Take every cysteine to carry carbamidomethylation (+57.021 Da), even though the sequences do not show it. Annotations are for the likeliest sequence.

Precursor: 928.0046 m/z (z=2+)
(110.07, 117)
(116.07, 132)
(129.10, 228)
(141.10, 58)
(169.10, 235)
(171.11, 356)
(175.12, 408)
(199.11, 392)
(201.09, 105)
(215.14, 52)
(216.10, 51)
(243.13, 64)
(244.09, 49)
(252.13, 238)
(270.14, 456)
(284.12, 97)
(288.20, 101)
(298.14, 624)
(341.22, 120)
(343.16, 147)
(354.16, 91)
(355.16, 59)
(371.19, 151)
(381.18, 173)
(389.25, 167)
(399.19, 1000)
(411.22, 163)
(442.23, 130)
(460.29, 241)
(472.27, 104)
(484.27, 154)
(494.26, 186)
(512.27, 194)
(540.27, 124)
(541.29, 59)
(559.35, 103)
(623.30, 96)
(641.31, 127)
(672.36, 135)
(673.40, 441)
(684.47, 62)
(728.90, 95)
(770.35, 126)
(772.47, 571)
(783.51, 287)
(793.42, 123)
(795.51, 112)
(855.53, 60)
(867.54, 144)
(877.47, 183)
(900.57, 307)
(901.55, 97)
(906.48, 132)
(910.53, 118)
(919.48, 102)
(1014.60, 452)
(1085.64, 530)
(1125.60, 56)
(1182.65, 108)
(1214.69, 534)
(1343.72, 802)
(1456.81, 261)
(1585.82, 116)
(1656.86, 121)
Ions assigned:
175.12: y1
288.20: y2
389.25: y3
460.29: y4
559.35: y5
673.40: y6
772.47: y7
900.57: y8
1014.60: y9
1085.64: y10
1214.69: y11
1343.72: y12
672.36: y12(2+)
1456.81: y13
728.90: y13(2+)
793.42: y14(2+)
877.47: y16(2+)
199.11: b2
270.14: b3
399.19: b4
512.27: b5
641.31: b6
770.35: b7
252.13: b3-H2O
381.18: b4-H2O
494.26: b5-H2O
623.30: b6-H2O
171.11: a2
371.19: a4
484.27: a5
919.48: parent-NH3(2+)
141.10: PA-CO internal
169.10: PA internal
201.09: AE internal
215.14: TL internal
243.13: EI internal
298.14: PAE internal
411.22: PAEI internal
540.27: PAEIE internal
Putative peptide: TPAEIEEANKVNVATLR (0.99)
Modifications: none; Chemical formula: C79H135N23O28; Monoisotopic mass: 1853.9847 Da; Error: +5.4 ppm; Source protein: Cytochrome b-c1 complex subunit Rieske, mitochondrial (fes-1, P07056); Observed mass: 1853.995 Da; Order not fixed by the main ion series: none

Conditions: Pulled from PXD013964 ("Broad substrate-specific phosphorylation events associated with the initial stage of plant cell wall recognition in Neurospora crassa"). Sample organism: Neurospora crassa. The sample: strain: FGSC 2489; genotype: wild type; medium: Vogel's salts, pre-grown on 2% sucrose; treatment: glucomannodextrins; dose: 2 mM; time: 2 minute. Protease used: trypsin. Tandem mass spectra were obtained on Q Exactive.